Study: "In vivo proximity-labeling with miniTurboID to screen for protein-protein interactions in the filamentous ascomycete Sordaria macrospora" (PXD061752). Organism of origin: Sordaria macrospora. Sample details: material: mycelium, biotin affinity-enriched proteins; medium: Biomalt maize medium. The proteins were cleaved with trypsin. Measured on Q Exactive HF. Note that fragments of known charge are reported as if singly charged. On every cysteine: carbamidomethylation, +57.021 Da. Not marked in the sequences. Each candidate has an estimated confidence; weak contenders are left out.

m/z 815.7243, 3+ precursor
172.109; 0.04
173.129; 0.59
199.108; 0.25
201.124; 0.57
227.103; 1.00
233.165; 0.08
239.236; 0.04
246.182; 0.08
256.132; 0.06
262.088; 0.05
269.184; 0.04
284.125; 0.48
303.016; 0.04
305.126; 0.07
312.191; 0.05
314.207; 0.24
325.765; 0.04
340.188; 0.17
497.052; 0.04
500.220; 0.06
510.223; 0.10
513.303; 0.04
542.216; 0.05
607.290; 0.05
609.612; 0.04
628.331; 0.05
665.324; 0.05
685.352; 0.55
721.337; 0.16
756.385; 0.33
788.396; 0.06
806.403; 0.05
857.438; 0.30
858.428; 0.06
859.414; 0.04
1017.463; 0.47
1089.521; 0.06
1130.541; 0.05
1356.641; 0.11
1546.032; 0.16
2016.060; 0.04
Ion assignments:
y2+ 246.182
y5+ 513.303
y6+ 628.331
y7+ 685.352
y8+ 756.385
y9+ 857.438
y10+ 1017.463
y11+ 1130.541
y13+ 1356.641
b2+ 201.124
b3+ 314.207
b9+ 806.403
b12+ 1089.521
b9-H2O+ 788.396
a2+ 173.129
int(EP-CO) 199.108
int(EP) 227.103
int(CT) 262.088
int(PGE) 284.125
int(PEI) 340.188
int(PEIC) 500.220
int(PGEPE) 510.223
Likeliest peptide: TVIFSGGGSPGEPEICTAGDD[Dehydrated]GLVK (confidence 75%); alternatively TVIFSGGGSPGEPEICTAGD[Dehydrated]DGLVK (confidence 10%); alternatively anything else (confidence 15%)
Protein match: PRO11 (pro11, A0A8S8ZGG8); Protein's organism: Sordaria macrospora